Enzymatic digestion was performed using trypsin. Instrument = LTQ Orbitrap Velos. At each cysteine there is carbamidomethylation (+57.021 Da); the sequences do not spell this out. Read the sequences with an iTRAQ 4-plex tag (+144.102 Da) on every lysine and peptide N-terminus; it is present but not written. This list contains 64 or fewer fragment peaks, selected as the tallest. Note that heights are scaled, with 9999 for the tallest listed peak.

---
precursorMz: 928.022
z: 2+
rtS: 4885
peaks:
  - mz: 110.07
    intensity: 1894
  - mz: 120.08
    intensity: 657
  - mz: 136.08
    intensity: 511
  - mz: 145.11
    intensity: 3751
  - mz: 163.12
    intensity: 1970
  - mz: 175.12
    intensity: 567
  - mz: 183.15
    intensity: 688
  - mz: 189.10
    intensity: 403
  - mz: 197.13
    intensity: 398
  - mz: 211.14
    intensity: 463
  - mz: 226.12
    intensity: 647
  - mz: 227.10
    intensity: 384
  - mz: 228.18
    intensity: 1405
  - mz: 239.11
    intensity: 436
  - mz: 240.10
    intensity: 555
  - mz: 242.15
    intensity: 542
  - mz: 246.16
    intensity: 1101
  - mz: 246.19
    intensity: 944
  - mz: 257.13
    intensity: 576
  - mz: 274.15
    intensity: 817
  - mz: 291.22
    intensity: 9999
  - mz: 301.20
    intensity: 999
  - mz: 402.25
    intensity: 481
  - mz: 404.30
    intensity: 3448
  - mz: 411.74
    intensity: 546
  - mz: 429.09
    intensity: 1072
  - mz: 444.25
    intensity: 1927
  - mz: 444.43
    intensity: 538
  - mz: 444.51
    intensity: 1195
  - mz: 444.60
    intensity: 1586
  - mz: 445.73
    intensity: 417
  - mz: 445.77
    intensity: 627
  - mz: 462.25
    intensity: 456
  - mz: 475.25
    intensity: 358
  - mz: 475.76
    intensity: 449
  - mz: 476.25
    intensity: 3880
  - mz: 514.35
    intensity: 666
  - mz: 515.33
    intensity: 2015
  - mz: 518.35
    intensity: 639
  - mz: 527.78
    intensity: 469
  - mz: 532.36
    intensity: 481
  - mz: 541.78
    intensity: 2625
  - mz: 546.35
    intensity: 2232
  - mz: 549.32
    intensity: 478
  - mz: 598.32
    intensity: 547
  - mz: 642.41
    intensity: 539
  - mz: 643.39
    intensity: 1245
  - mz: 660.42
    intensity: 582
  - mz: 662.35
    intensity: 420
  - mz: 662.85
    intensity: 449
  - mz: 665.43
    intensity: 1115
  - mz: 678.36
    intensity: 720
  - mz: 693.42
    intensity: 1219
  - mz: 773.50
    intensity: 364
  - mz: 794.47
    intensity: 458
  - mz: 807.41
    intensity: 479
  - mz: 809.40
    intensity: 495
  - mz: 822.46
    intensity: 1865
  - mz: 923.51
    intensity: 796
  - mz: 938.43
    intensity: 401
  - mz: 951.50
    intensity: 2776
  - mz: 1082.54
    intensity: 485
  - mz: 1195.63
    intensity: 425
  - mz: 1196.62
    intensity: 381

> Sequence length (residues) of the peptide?
A total of 11 residues.

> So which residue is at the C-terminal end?
The residue is lysine (K).

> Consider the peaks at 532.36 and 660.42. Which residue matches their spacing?
The residue mass of glutamine (Q) is 128.06, which matches the gap of 128.06.

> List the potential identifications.
EKFEEMIQQIK (secure)

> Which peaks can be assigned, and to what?
291.22,y1
476.25,b5++
145.11,whole tag
404.30,y2
951.50,b5
541.78,b6++
546.35,b2
515.33,y3-NH3
822.46,b4
643.39,y4-NH3
693.42,b3
665.43,a3
246.16,a1
274.15,b1
923.51,a5
678.36,internal-KFEE
514.35,y3-H2O
120.08,immonium F
518.35,a2
660.42,y4
257.13,internal-QQ
598.32,b7++
242.15,internal-IQ
642.41,y4-H2O
1082.54,b6
532.36,y3
549.32,internal-KFE
794.47,a4
662.85,b8++ 13C
1195.63,b7
662.35,b8++
1196.62,b7 13C
773.50,y5

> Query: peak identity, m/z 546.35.
mz=546.35; ion=b2; description=the first 2 residues (EK), charge 1+